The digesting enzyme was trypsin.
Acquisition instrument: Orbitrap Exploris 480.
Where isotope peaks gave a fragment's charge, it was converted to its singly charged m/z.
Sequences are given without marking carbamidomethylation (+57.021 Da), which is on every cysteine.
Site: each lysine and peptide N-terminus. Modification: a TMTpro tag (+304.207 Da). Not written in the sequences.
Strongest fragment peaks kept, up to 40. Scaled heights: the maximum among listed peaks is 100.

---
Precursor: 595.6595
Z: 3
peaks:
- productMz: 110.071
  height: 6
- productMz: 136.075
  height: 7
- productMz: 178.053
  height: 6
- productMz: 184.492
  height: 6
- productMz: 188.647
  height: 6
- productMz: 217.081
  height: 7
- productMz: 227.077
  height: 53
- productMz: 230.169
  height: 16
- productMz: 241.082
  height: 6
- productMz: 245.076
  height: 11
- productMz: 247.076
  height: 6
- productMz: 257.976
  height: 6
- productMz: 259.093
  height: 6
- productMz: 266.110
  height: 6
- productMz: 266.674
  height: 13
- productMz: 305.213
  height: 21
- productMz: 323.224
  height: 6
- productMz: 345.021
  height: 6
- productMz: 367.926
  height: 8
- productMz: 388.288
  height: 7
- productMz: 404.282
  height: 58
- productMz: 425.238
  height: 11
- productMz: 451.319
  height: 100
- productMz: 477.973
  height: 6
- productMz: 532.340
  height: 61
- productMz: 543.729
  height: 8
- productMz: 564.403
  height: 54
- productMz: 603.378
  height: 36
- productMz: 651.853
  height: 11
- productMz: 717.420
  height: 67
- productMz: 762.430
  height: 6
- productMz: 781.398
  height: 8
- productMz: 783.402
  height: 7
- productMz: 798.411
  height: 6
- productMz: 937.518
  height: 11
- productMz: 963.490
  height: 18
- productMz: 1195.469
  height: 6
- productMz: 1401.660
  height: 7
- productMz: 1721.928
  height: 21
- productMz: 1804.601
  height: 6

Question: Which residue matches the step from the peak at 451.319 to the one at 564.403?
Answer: The two peaks differ by 113.084; this matches leucine or isoleucine (L/I), residue mass 113.084.

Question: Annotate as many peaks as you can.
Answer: 451.319 y1 +K | 564.403 y2 +L | 937.518 y5 +DEE | 404.282 b1 +V | 532.340 b2 +Q | 603.378 b3 +A | 717.420 b4 +N | 963.490 b6 +MD | 217.081 DE-CO internal | 241.082 EE-H2O internal | 245.076 DE internal | 247.076 MD internal | 259.093 EE internal | 305.213 whole tag

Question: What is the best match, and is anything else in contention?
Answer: VQANMDEELK
Match probability: 0.99
Runners-up: none close